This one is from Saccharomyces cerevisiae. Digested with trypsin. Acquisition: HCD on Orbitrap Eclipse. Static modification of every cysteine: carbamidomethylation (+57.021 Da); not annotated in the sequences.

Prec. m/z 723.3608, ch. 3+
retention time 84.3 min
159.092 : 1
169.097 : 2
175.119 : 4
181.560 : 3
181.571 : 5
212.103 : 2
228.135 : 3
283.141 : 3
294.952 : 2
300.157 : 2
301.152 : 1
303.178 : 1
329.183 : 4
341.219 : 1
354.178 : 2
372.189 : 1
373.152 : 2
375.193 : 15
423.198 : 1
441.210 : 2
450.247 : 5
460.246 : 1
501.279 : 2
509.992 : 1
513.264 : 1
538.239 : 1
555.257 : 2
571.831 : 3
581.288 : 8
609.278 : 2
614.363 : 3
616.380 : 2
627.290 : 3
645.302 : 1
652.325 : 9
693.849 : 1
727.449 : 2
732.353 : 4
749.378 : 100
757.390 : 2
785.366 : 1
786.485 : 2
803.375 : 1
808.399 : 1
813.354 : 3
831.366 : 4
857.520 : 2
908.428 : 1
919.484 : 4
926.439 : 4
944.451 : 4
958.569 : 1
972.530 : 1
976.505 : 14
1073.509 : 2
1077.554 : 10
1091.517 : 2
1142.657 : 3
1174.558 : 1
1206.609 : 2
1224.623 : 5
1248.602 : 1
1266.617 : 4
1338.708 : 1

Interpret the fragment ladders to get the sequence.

Neutral mass 2167.061 Da (precursor m/z 723.3608, 3+).

In the y series, reading runs from the C-terminus and begins at water plus a proton (19.018):
y1 175.119: +156.101 = R
y2 303.178: +128.059 = Q
y3 450.247: +147.069 = F
y4 581.288: +131.041 = M
y5 652.325: +71.037 = A
y6 749.378: +97.053 = P
y(n) 919.484: +170.106 = a gap consistent with A + V, or G + L/I
y(n) 976.505: +57.021 = G
y(n) 1077.554: +101.049 = T
y(n) 1224.623: +147.069 = F
MH+ - last y ion: 943.44 = an unresolved gap

b ladder from the N-terminus, baseline proton = 1.007:
b(n) 301.152: +300.145 = an unresolved gap
b(n) 372.189: +71.037 = A
b(n) 645.302: +273.113 = a gap consistent with C(+57.02) + L/I, or S + W
b(n) 831.366: +186.064 = a gap consistent with W, or A + D, or E + G
b(n) 944.451: +113.085 = L/I
b(n) 1091.517: +147.066 = F

Together the steps give [gap 300.145]A[gap 273.113][gap 186.064]LFTG[gap 170.106]PAMFQR, with each open stretch written as its mass. L is written for L/I.

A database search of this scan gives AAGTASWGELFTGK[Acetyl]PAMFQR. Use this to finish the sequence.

300.145 Da is AAGT, whose residues add up to 300.143.
273.113 Da is SW, whose residues add up to 273.111.
186.064 Da is GE, whose residues add up to 186.064.
170.106 Da is K[Acetyl], whose residues add up to 170.106.
The whole peptide comes to 2167.052 Da, against 2167.061 measured.

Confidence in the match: 99%
Fragment matches:
749.38: y6
375.19: y6^2+
976.51: y8
1077.55: y9
652.33: y5
581.29: y4
450.25: y3
1224.62: y10
831.37: b9
926.44: b10-H2O
175.12: y1
944.45: b10
329.18: internal TGK[Acetyl]
732.35: y6-NH3
919.48: y7
627.29: b7-H2O
813.35: b9-H2O
228.14: internal GK[Acetyl]
283.14: b4-H2O
354.18: b5-H2O
169.10: internal PA
1073.51: b11-H2O
1091.52: b11
441.21: b6-H2O
300.16: internal GEL
1206.61: y10-H2O
373.15: internal WGE
303.18: y2
159.09: imm. W
645.30: b7
301.15: b4
1174.56: b12-H2O
803.38: a9
372.19: b5
460.25: y7^2+